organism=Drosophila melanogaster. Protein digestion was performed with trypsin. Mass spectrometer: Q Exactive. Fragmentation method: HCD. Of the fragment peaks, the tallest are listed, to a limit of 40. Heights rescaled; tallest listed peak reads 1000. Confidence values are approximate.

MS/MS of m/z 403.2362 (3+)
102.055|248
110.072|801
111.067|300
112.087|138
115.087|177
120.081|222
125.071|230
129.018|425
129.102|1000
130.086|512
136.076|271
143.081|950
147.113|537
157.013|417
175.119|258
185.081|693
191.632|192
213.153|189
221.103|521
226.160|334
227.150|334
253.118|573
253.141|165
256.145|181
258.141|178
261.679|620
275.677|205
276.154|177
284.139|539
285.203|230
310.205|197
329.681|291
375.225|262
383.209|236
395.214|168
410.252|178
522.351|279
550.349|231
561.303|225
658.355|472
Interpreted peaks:
ion	m/z
Imm-E	102.055
Imm-R-NH3	112.087
y1-H2O	129.102
y1-NH3	130.086
y1	147.113
b3++	191.632
y2-H2O	258.141
b5++	275.677
y2	276.154
b2	285.203
y5++	329.681
y3	375.225
int PWV	383.209
a5	522.351
b5	550.349
y4	561.303
y5	658.355
Leading candidate: RKPPAPWVEK (confidence 99%)
Mods: none
Formula: C57H90N16O13
Precursor error: -0.5 ppm
Protein: Replication factor C subunit 2 (Rfc37, Q9VX15)
Protein's organism: Drosophila melanogaster
Neutral mass: 1206.687 Da
Residues the ladder does not order: R1-K2, P4-A5